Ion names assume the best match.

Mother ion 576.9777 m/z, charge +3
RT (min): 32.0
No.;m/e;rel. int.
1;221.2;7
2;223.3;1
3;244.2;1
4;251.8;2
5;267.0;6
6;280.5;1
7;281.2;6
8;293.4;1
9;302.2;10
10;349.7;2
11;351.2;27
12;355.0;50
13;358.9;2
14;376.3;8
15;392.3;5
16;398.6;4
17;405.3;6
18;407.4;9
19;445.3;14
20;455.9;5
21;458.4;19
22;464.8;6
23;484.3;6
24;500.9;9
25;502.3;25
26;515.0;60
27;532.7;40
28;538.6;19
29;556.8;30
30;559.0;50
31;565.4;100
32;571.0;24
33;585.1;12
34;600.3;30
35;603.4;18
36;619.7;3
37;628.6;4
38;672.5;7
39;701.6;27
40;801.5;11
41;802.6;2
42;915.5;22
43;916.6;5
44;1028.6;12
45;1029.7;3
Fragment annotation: 376.3 [y1 +K[TMT6plex]]; 600.3 [y3 +GS[Phospho]]; 701.6 [y4 +T]; 351.2 [y4(2+)]; 464.8 [y6(2+) +NL]; 672.5 [b4]; 801.5 [b5 +E]; 915.5 [b6 +N]; 1028.6 [b7 +L]; 515.0 [b7(2+)]; 565.4 [b8(2+) +T]; 445.3 [y2-H3PO4]; 223.3 [y2-H3PO4(2+)]; 502.3 [y3-H3PO4]; 251.8 [y3-H3PO4(2+)]; 603.4 [y4-H3PO4]; 302.2 [y4-H3PO4(2+)]; 358.9 [y5-H3PO4(2+)]; 455.9 [y6-H2O(2+)]; 392.3 [b5-H2O(2+)]; 585.1 [b9-H2O(2+)]; 628.6 [b10-H3PO4(2+)]; 458.4 [b2 or b6(2+)]; 802.6 [b5 iso1]; 916.6 [b6 iso1]; 1029.7 [b7 iso1]
Candidate: [TMT6plex]-LDLTENLTGS[Phospho]K[TMT6plex] (0.99)
Modified residues: a TMT 6/10/11-plex tag on the N-terminus, phosphorylation on S10 and a TMT 6/10/11-plex tag on K11; Chemical formula: C66[13C]8H128N15[15N]2O27P; Calculated monoisotopic mass: 1727.9112 Da; Intensity explained: 62%; Source protein: Proliferation marker protein Ki-67 (MKI67, P46013); Protein's organism: Homo sapiens; Residues the ladder does not order: L1-T4, G9-S10

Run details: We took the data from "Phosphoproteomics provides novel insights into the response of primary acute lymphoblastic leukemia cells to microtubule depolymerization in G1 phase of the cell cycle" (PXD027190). Sample from Homo sapiens. The enzyme used for digestion was trypsin. These spectra were measured on Orbitrap Fusion Lumos. Fragment masses are of low resolution, good to about 0.5 m/z.